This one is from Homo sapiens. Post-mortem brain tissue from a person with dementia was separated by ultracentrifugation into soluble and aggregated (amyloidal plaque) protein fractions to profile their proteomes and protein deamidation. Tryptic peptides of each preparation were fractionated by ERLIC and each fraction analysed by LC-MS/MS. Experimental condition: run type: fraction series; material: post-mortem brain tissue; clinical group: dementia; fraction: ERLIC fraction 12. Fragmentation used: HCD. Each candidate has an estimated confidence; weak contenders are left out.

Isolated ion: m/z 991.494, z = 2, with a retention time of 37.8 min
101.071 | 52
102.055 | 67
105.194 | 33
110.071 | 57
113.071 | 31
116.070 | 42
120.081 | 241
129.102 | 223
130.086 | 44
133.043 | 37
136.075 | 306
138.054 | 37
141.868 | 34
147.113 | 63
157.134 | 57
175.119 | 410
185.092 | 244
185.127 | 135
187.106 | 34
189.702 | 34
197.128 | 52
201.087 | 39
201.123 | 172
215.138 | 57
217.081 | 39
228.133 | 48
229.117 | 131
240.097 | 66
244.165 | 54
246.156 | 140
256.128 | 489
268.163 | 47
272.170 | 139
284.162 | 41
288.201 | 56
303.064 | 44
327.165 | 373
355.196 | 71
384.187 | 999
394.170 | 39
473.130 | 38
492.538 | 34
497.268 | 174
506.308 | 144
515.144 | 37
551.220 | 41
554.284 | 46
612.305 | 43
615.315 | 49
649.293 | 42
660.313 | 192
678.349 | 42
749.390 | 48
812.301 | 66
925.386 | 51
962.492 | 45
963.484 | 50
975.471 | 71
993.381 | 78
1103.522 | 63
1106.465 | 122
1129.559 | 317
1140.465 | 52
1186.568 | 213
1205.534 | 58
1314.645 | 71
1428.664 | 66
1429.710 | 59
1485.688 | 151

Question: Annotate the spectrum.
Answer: 384.187 b5, 256.128 b3, 175.119 y1, 327.165 b4, 1129.559 y11, 185.092 b2, 120.081 imm(F), 1186.568 y12, 497.268 b6, 1485.688 y17, 506.308 y4, 246.156 y2, 185.127 internal-LA, 975.471 y9, 1314.645 y14, 102.055 imm(E), 1428.664 y16, 157.134 internal-LA-CO, 749.390 y7, 228.133 a3, 554.284 b7, 678.349 y6, 201.087 internal-EA

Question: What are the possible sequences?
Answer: (ac)-AAAAGLGGGGAGPGPEAGDFLAR (very strong, 99%)

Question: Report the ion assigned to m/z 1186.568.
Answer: The m/z 1186.568 peak is y12, meaning the last 12 residues (GPGPEAGDFLAR), charge 1+.

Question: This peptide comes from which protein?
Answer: 40-kDa huntingtin-associated protein (F8A1, P23610), residues 3 to 25.

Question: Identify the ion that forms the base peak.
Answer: That's b5 at m/z 384.187, in other words the first 5 residues (AAAAG), charge 1+.

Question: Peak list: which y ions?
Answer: y1, y2, y4, y6, y7, y9, y11, y12, y14, y16 and y17.